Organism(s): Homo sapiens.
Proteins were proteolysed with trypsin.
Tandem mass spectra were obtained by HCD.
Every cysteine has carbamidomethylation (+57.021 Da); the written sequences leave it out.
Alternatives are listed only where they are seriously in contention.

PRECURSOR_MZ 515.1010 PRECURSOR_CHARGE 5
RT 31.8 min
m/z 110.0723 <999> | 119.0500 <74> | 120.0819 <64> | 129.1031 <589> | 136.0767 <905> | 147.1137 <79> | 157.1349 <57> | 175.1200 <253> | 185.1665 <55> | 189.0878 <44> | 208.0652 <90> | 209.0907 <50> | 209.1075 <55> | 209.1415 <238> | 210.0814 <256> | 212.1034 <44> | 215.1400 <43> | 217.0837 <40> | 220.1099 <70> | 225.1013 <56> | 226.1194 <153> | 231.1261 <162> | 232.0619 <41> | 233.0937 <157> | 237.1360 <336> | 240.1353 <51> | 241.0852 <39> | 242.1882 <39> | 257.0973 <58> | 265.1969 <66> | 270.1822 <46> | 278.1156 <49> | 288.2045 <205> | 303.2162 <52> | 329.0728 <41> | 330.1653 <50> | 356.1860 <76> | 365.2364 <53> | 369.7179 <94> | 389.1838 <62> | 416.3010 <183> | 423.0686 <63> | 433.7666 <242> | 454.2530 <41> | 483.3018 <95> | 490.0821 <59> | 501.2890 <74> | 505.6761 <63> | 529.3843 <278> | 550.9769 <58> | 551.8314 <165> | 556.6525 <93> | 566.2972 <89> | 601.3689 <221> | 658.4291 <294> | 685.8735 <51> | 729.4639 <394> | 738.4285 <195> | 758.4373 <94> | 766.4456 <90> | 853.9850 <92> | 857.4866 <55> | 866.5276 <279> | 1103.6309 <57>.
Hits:
  YNKLKEKHSELVHVHAELLRK - almost certain, 99%
Explained intensity: 65%
Backbone bonds with an ion: 12 of 20
Protein: Huntingtin-interacting protein 1-related protein (HIP1R, O75146)
Labelled peaks: immonium H 110.0723; y1-H2O 129.1031; immonium Y 136.0767; y1 147.1137; internal SE-CO 189.0878; internal VH-CO 209.1415; internal SE 217.0837; internal HS 225.1013; internal VH 237.1360; internal KL 242.1882; y4(2+) 265.1969; b2 278.1156; y2 303.2162; internal SEL 330.1653; y6(2+) 365.2364; b3-NH3 389.1838; y3 416.3010; y7(2+) 433.7666; y8(2+) 483.3018; b4-H2O 501.2890; y4 529.3843; y9(2+) 551.8314; y14(3+) 556.6525; y10(2+) 601.3689; y5 658.4291; b11(2+) 685.8735; y6 729.4639; y7 866.5276